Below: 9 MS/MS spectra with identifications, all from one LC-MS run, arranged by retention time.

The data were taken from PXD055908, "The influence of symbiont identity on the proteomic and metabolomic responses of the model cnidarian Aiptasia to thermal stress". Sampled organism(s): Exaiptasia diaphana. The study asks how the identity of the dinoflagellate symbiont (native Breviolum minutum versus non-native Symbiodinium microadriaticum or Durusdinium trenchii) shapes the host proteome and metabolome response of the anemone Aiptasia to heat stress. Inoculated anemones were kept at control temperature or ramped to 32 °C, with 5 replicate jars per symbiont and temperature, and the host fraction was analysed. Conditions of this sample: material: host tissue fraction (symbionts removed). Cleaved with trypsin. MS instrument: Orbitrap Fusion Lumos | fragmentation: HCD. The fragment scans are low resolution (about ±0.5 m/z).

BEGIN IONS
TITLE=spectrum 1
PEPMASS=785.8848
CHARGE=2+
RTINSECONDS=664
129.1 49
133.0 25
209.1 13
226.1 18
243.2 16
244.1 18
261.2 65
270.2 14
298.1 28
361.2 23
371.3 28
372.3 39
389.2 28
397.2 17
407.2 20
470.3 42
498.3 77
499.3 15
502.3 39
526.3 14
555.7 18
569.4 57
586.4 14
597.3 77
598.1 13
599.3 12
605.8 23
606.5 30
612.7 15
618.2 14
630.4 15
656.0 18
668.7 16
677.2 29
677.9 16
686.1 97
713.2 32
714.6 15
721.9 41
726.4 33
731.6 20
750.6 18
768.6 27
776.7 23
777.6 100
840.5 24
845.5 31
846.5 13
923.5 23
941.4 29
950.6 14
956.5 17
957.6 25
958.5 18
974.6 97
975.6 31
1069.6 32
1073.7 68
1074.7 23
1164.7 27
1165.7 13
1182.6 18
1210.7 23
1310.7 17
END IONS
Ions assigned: y2 (261.2), y3 (389.2), y4 (502.3), y5 (630.4), y6 (731.6), y7 (845.5), y8 (974.6), y9 (1073.7), y10 (1210.7), y10 2+ (605.8), y11 2+ (686.1), y12 2+ (750.6), b3 (361.2), b4 (498.3), b5 (597.3), b6 (726.4), b7 (840.5), b8 (941.4), b9 (1069.6), b10 (1182.6), b11 (1310.7), b11 2+ (656.0), y1-H2O (129.1), y2-H2O (243.2), y2-NH3 (244.1), y3-H2O (371.3), y3-NH3 (372.3), y8-NH3 (957.6), b8-H2O (923.5), b10-H2O (1164.7), a4 (470.3), b4 isotope (499.3), b5 isotope (598.1), y7 isotope (846.5), y8-NH3 isotope (958.5), y8 isotope (975.6), y9 isotope (1074.7), b10-H2O isotope (1165.7)
Proposed sequence: AEC(+57.02)HVENTKLQNK (confident)

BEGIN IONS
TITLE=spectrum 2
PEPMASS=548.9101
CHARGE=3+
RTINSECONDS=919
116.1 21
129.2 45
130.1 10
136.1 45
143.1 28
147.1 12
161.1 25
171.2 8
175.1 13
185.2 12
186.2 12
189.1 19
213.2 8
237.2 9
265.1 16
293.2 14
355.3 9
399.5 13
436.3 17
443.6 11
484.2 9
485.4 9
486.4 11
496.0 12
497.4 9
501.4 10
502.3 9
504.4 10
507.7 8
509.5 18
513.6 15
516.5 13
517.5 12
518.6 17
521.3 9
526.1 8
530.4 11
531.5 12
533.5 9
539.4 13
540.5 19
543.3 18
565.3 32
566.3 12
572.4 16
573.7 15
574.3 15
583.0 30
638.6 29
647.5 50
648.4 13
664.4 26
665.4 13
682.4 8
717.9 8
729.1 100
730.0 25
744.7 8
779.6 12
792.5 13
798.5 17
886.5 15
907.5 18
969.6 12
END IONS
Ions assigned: y1 (175.1), y3 (436.3), y4 (565.3), y5 (664.4), y6 (792.5), y7 (907.5), y8 2+ (518.6), y9 2+ (583.0), y10 2+ (647.5), y11 2+ (729.1), y12 2+ (779.6), b2 (189.1), b2-H2O (171.2), precursor-H2O 3+ (543.3), Y immonium (136.1), y4 isotope (566.3), y5 isotope (665.4)
Proposed sequence: STYEEQDKVETC(+57.02)R (confident)

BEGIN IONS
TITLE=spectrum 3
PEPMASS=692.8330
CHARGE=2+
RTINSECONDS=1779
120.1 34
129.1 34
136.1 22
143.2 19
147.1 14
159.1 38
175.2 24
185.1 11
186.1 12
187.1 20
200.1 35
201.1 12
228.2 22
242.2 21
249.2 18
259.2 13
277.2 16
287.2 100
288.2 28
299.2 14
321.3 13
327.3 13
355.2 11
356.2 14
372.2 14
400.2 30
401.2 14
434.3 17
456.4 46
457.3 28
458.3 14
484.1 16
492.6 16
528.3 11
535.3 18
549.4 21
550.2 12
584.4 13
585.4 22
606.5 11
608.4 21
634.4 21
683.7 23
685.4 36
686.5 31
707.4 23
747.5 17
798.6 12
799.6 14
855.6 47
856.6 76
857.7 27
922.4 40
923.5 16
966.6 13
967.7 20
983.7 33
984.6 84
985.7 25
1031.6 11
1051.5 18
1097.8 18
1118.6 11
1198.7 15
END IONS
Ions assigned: y1 (147.1), y3 (321.3), y4 (434.3), y5 (549.4), y7 (707.4), y9 (922.4), y10 (1051.5), y11 (1198.7), b2 (187.1), y1-H2O (129.1), b7-H2O (747.5), a2 (159.1), precursor-H2O 2+ (683.7), F immonium (120.1), y9 isotope (923.5)
Proposed sequence: SVFESQSADLSSK (confident)

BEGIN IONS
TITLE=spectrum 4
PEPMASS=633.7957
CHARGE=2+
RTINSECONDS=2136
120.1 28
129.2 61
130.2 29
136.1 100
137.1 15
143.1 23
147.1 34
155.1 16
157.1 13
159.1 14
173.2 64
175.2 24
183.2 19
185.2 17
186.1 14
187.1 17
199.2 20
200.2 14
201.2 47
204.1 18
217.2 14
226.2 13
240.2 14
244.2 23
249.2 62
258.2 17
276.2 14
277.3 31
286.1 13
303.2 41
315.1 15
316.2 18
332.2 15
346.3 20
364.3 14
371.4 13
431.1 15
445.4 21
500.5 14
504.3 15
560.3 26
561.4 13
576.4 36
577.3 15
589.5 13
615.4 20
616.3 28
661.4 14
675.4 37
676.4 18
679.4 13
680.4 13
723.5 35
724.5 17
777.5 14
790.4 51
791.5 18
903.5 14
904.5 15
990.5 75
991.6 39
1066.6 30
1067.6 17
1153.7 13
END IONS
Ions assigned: y1 (147.1), y2 (204.1), y3 (332.2), y4 (445.4), y5 (560.3), y6 (723.5), y9 (1066.6), b2 (201.2), b3 (316.2), b4 (431.1), y1-H2O (129.2), b2-H2O (183.2), a2 (173.2), a6 (679.4), Y immonium (136.1), y5 isotope (561.4), y6 isotope (724.5), y9 isotope (1067.6)
Proposed sequence: AEDDLYDLQGK (confident)

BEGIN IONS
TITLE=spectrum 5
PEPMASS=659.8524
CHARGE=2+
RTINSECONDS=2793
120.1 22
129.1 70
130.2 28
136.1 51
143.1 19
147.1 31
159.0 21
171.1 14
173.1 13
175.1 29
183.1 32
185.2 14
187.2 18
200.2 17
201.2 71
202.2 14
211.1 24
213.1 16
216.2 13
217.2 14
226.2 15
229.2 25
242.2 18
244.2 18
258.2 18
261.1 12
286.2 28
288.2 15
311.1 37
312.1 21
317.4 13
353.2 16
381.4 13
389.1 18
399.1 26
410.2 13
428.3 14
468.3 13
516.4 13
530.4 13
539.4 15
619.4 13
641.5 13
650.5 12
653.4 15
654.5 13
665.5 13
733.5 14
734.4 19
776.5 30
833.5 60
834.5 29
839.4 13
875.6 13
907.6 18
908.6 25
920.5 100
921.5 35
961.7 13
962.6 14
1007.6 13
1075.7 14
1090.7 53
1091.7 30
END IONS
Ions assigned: y1 (175.1), y4 (516.4), y6 (776.5), y7 (833.5), y8 (920.5), y10 (1090.7), b2 (229.2), b3 (286.2), b2-H2O (211.1), b5-H2O (468.3), a2 (201.2), a3 (258.2), Y immonium (136.1), y7 isotope (834.5), y8 isotope (921.5), y10 isotope (1091.7)
Proposed sequence: EVGLSGPYLVER (confident)

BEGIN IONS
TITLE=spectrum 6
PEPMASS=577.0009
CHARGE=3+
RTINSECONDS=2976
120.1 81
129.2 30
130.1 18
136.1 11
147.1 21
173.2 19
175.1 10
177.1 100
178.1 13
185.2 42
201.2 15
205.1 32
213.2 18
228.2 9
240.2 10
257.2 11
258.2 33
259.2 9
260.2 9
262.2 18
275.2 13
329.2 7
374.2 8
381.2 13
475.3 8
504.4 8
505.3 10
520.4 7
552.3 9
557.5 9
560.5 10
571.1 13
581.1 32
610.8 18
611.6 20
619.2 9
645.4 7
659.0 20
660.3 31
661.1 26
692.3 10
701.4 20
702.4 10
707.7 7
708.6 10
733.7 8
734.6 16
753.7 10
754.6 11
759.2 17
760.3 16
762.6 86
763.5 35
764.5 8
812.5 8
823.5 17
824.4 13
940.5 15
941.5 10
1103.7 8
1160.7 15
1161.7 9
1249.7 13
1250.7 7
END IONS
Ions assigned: y1 (147.1), y2 (260.2), y5 (645.4), y9 (1103.7), y9 2+ (552.3), y10 (1160.7), y10 2+ (581.1), y12 2+ (659.0), y14 2+ (759.2), b2 (213.2), y1-H2O (129.2), a2 (185.2), precursor-H2O 3+ (571.1), F immonium (120.1), y10 isotope (1161.7)
Proposed sequence: IVSIGVGPFVDKQELK (confident)

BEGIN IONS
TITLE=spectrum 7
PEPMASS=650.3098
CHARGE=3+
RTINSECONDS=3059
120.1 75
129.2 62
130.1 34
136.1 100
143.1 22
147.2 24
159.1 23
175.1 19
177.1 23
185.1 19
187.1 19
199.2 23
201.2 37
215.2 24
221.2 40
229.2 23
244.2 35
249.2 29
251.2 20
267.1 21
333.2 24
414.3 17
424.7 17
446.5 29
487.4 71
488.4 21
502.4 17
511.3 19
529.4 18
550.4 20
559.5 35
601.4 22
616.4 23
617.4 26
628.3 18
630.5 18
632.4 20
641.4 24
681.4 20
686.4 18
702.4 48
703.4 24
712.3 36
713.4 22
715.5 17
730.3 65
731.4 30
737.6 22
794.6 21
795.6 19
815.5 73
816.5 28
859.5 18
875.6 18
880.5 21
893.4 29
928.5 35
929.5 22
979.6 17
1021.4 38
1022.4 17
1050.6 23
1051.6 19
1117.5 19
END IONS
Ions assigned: y1 (147.2), y2 (333.2), y4 (487.4), y4 2+ (244.2), y5 (601.4), y6 (702.4), y7 (815.5), y8 (928.5), b2 (267.1), b3 (414.3), b6 (730.3), b7 (893.4), b8 (1021.4), y1-H2O (129.2), b2-H2O (249.2), b6-H2O (712.3), b8-H2O 2+ (502.4), b8 2+ or b4-H2O (511.3), F immonium (120.1), Y immonium (136.1), W immonium (159.1), y4 isotope (488.4), y6 isotope (703.4), b6 isotope (731.4), y7 isotope (816.5), y8 isotope (929.5), b8 isotope (1022.4)
Proposed sequence: EHFDSNYQILTNPGWK (confident)

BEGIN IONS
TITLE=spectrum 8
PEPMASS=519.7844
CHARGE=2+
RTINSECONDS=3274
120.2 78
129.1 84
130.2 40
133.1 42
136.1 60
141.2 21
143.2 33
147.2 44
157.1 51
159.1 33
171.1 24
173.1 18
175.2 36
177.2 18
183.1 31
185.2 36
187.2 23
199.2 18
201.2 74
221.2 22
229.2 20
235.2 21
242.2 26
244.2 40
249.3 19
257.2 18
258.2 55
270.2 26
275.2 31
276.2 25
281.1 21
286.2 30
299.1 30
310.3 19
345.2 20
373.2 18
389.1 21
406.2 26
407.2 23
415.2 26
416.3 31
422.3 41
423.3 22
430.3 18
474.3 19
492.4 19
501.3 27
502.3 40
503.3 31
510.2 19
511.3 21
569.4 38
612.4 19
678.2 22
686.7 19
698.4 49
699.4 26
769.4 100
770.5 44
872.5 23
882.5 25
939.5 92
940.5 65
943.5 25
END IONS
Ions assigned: y1 (147.2), y2 (275.2), y3 (422.3), y4 (569.4), y5 (698.4), y6 (769.4), y7 (882.5), y8 (939.5), b2 (157.1), b3 (270.2), y2-H2O (257.2), a2 (129.1), a3 (242.2), F immonium (120.2), y5 isotope (699.4), y6 isotope (770.5), y8 isotope (940.5)
Proposed sequence: VGLAEFFQK (confident)

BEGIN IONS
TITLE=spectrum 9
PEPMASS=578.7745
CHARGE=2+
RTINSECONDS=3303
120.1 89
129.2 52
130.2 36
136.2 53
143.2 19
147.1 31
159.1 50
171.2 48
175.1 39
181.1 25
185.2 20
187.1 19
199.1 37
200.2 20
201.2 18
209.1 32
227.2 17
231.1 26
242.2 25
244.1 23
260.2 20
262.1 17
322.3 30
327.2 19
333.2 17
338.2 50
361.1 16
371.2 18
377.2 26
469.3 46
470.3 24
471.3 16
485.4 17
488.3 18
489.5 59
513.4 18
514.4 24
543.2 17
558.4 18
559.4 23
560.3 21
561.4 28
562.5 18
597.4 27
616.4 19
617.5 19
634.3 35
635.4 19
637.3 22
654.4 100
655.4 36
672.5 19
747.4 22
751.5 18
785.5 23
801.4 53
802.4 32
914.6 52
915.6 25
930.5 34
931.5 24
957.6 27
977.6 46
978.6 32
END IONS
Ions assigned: y1 (175.1), y2 (322.3), y3 (469.3), y4 (597.4), y5 (654.4), y6 (801.4), y7 (930.5), y8 2+ (514.4), b2 (227.2), y5-NH3 (637.3), b2-H2O (209.1), b3-H2O (338.2), a2 (199.1), F immonium (120.1), y5 isotope (655.4), y6 isotope (802.4), y7 isotope (931.5)
Proposed sequence: EPEFGQFFR (confident)